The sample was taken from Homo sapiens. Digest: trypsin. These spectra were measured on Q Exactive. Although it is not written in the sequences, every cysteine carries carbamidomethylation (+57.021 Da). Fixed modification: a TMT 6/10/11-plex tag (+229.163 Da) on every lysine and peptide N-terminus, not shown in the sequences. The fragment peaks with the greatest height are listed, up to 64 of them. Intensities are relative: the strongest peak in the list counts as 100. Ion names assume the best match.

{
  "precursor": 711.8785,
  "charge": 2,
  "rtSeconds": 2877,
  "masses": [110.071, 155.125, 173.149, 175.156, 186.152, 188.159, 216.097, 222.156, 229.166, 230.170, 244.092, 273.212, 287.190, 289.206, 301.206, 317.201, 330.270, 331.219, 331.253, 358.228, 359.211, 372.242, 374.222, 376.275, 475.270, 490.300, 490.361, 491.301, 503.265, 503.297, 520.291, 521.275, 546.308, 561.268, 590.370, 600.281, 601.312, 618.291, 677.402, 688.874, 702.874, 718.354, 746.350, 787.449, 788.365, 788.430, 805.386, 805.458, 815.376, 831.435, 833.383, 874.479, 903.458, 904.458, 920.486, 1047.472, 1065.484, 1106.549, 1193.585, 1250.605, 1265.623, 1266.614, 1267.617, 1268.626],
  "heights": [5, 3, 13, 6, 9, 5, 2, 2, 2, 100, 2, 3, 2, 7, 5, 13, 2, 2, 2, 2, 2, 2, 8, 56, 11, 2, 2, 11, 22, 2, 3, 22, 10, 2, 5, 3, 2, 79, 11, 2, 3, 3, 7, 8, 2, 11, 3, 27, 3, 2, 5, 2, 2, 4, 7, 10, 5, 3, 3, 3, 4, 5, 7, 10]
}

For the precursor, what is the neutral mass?
Evaluating 2 × (m/z − 1.00728) gives 1421.742 Da.

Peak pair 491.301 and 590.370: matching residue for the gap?
They sit 99.069 apart, and that matches valine (V) (residue mass 99.068).

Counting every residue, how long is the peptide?
Residues: 9.

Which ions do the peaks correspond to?
- 216.097: int. QS
- 230.170: intact tag
- 244.092: int. N[Deamidated]Q
- 289.206: a1
- 317.201: b1
- 374.222: b2
- 376.275: y1
- 475.270: a3
- 491.301: y2
- 503.265: b3
- 590.370: y3
- 600.281: b4-H2O
- 618.291: b4
- 677.402: y4
- 702.874: precursor-H2O++
- 718.354: a5
- 746.350: b5
- 787.449: y5-H2O
- 788.430: y5-NH3
- 805.386: a6
- 805.458: y5
- 815.376: b6-H2O
- 833.383: b6
- 903.458: y6-NH3
- 920.486: y6
- 1047.472: b8
- 1106.549: y8

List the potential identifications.
SGEN[Deamidated]QSVDK
Probability: 99%

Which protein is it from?
FMR1-interacting protein NUFIP2 (NUFIP2, Q7Z417), residues 172 to 180.

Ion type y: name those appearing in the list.
y1, y2, y3, y4, y5, y6 and y8.

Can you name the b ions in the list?
b1, b2, b3, b4, b5, b6 and b8.